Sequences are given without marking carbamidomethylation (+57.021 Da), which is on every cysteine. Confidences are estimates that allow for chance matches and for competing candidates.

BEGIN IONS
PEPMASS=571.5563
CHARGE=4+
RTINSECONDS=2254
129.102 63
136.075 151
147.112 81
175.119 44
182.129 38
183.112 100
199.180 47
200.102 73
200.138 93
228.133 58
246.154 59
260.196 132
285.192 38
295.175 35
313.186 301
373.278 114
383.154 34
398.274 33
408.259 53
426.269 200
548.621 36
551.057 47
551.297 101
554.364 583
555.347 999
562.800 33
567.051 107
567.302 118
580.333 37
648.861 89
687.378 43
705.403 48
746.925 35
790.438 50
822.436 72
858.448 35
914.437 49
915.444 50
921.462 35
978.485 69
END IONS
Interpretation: QVLNNASM(ox)IHQRPLYDVLR
Estimated confidence: 90%
Precursor mass error: +0.3 ppm | Explained intensity: 23% | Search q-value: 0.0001 | Organism: Caenorhabditis elegans | Residues the ladder does not order: Q1-V2, L3-A6, S7-M8, Q11-L18
Ion assignments: 136.075 [immonium Y], 175.119 [y(1)], 200.138 [a(2)], 228.133 [b(2)], 548.621 [y(13)+++], 551.297 [b(5)-H2O], 567.051 [parent-H2O++++], 567.302 [parent-NH3++++], 580.333 [y(9)++], 648.861 [y(10)++], 705.403 [y(11)++], 790.438 [y(13)-CH4SO++], 822.436 [y(13)++]

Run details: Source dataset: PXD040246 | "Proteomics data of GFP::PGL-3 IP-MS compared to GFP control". The material is from Caenorhabditis elegans. The sample: material: embryos; treatment: heat stress (26 °C); extract: GFP-Trap immunoprecipitation. The proteins had been digested by trypsin. MS2 spectra: HCD, acquired on Orbitrap Exploris 480.